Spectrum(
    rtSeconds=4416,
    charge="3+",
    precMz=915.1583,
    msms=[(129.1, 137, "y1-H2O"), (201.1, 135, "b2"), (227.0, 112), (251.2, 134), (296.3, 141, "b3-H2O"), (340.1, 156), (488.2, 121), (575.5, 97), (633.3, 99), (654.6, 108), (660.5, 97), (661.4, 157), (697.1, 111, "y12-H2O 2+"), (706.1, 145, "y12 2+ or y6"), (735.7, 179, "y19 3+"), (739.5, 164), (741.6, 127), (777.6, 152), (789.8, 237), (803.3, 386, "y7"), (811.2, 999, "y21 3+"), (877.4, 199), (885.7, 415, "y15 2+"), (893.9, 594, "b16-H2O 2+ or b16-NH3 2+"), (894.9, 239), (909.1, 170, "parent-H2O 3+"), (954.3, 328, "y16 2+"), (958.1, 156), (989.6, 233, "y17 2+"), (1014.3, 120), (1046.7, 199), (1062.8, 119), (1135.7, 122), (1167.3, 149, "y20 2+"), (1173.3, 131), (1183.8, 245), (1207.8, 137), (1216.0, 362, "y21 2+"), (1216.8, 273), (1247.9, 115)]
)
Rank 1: ISIPELLAHPYVQIQTHPVNQM(ox)AK [90%]
Modified residues: oxidation on M22 | Mass error: +0.1 ppm | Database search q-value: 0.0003 | From protein: Dual specificity protein kinase TTK (TTK, P33981) | Location: 780-803 | Species: Homo sapiens | Observed mass: 2742.453 Da | Order not fixed by the main ion series: I1-S2, P10-H17, P18-K24

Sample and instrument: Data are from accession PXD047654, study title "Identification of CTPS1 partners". In terms of species, the sample is from Homo sapiens. Experimental condition: strain: HEK293T; material: cells; extract: GFP-Trap immunoprecipitate, on-bead tryptic digest. The protease here was trypsin. Precursors were fragmented using HCD; instrument: Orbitrap Fusion. MS2 resolution: low (0.5 m/z tolerance).